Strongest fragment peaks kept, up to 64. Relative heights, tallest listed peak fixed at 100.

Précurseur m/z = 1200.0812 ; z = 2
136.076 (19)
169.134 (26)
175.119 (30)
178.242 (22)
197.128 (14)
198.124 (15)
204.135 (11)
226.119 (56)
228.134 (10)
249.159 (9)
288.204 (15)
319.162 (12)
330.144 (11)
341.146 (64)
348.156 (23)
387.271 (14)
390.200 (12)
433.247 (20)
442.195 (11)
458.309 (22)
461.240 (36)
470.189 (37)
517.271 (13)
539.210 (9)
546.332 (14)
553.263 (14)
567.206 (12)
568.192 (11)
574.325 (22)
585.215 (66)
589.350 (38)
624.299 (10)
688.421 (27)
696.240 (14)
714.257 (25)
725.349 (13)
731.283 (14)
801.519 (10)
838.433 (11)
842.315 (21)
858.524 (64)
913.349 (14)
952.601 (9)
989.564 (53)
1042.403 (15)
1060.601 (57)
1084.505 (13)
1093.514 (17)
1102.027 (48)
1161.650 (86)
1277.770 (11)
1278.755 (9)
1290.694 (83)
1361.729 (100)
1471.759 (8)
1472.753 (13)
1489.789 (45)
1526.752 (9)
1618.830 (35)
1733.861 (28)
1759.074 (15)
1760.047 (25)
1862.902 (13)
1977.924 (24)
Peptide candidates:
1. PVPQDEDEQAETAMGLVMAVIR (confidence 0.99)
Modifications: none
Elemental formula: C101H167N27O36S2
Calculated monoisotopic mass: 2398.1508 Da
Intensity explained: 69%
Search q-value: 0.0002
Source protein: Valine--tRNA ligase (valS, Q2RL27)
Protein positions: 713-734
Peak assignments: y(1) +R 175.119, y(2) +I 288.204, y(3) +V 387.271, y(4) +A 458.309, y(5) +M 589.350, y(6) +V 688.421, y(8) +GL 858.524, y(9) +M 989.564, y(10) +A 1060.601, y(11) +T 1161.650, y(12) +E 1290.694, y(13) +A 1361.729, y(14) +Q 1489.789, y(15) +E 1618.830, y(16) +D 1733.861, y(17) +E 1862.902, y(18) +D 1977.924, y(20)²⁺ +PQ 1102.027, b(2) +PV 197.128, y(14)-NH3 1472.753, y(20)-NH3²⁺ 1093.514, a(2) 169.134, int(PQ-CO) 198.124, int(PQ) 226.119, int(PQD) 341.146, int(PQDE) 470.189, int(PQDED) 585.215, int(PQDEDE) 714.257

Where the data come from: Species sampled: Moorella thermoacetica ATCC 39073. Sample conditions: strain: ATCC 39073. Enzyme: trypsin. The instrument in this experiment was Orbitrap Fusion Lumos; ions were fragmented by HCD.